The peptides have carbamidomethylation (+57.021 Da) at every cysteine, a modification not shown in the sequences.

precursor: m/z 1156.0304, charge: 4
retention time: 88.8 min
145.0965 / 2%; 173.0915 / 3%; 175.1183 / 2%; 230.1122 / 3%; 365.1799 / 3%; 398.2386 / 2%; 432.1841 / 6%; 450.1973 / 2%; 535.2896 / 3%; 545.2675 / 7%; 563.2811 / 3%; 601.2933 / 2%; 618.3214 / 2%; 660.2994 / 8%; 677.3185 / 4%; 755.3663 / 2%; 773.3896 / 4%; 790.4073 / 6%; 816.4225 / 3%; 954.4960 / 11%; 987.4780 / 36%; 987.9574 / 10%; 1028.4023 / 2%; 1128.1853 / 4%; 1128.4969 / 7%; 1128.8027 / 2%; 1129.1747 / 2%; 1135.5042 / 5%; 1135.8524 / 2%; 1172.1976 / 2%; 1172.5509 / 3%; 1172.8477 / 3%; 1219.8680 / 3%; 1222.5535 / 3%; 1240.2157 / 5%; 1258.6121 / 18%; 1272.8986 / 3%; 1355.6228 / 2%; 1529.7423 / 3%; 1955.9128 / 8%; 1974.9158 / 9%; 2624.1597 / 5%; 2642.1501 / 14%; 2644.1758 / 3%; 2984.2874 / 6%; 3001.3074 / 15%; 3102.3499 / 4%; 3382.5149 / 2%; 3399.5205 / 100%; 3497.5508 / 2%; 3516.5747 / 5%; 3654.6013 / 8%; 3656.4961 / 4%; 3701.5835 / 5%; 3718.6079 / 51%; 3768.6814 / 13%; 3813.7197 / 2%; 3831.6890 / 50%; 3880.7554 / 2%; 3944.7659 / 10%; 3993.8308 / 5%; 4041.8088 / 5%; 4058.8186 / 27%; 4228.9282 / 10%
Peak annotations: 175.1183 y1 +R | 816.4225 y6 | 987.4780 y8 +GN | 1258.6121 y10 +RD | 1529.7423 y12 +RD | 1974.9158 y16 | 987.9574 y16++ | 2642.1501 y21 | 3001.3074 y24 +PFD | 3102.3499 y25 +T | 3399.5205 y28 +PLS | 1172.1976 y29+++ +D | 3718.6079 y31 +GM[Oxidation] | 1240.2157 y31+++ | 3831.6890 y32 +L | 3944.7659 y33 +I | 4058.8186 y34 +N | 4228.9282 y36 +GI | 173.0915 b2 +TA | 230.1122 b3 +G | 450.1973 b5 +YG | 563.2811 b6 +I | 677.3185 b7 +N | 790.4073 b8 +I | 1355.6228 y11-H2O | 2624.1597 y21-H2O | 2984.2874 y24-NH3 | 3382.5149 y28-NH3 | 3497.5508 y29-NH3 | 3654.6013 y31-CH4SO | 3701.5835 y31-NH3 | 3880.7554 y33-CH4SO | 4041.8088 y34-NH3 | 432.1841 b5-H2O | 545.2675 b6-H2O | 660.2994 b7-NH3 | 145.0965 a2 | 535.2896 a6 | 398.2386 int(GINI)
Best hit: TAGYGINILGM[Oxidation]DPLSTPFDNEFYNGLCN[Deamidated]RDRDGNTLTYYR (confidence 65%) / TAGYGINILGMDP[Oxidation]LSTPFDNEFYNGLCN[Deamidated]RDRDGNTLTYYR (confidence 10%) / TAGYGINILGM[Oxidation]DPLSTPFDNEFYN[Deamidated]GLCNRDRDGNTLTYYR (confidence 5%)
The doubt is over which residue is modified.
Observed mass: 4620.092 Da

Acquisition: The sample is from Homo sapiens. Digestion was done with trypsin.